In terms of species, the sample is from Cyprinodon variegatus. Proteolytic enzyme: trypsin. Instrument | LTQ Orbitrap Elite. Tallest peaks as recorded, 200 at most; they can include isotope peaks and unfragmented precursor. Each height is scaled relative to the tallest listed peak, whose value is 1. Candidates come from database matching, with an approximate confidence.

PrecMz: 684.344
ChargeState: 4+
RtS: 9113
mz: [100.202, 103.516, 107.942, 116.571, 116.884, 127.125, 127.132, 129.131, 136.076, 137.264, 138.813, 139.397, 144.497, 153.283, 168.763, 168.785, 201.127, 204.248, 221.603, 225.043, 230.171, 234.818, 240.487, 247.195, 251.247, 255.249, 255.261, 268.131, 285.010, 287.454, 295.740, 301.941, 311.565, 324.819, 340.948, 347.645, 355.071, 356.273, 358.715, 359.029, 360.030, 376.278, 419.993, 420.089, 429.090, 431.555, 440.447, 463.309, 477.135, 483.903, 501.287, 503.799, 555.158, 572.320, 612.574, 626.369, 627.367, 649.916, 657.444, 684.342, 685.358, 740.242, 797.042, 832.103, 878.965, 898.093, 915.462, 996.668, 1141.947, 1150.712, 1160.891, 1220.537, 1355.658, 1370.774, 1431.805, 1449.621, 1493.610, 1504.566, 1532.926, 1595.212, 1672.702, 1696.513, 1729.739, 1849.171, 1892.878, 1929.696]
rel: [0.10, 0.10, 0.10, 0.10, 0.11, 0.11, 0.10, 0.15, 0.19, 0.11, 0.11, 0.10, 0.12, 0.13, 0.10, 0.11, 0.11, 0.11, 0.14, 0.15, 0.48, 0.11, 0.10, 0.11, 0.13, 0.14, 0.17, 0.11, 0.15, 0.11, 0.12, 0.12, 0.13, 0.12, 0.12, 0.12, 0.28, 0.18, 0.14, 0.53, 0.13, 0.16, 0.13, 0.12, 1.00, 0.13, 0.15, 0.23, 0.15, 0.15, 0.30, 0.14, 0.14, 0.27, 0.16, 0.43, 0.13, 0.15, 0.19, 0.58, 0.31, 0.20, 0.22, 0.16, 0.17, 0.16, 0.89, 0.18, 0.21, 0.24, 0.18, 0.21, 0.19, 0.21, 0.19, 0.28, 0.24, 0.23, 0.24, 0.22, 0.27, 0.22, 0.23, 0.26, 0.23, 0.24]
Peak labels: tag reporter at 127.125, tag reporter at 127.132, tag reporter at 129.131, imm. Y at 136.076, intact tag at 230.171, y1 at 376.278, y2 at 463.309, b3 at 501.287, b4 at 572.320, y3 at 626.369, y3 13C at 627.367, parent^4 at 684.342, b7 at 915.462
Shortlist:
#1 (+229.16)-AAEAIDDIPFAM(+15.99)TSSDDIYSK(+229.16), probability 90%
Modified residues: a TMT 6/10/11-plex tag on the N-terminus, oxidation on M12 and a TMT 6/10/11-plex tag on K21; Molecular formula: C114[13C]8H190N24[15N]2O42S; Monoisotopic mass: 2733.3461 Da; Measured neutral mass: 2733.347 Da; Residues the ladder does not order: A1-E3, I5-D7, I8-I18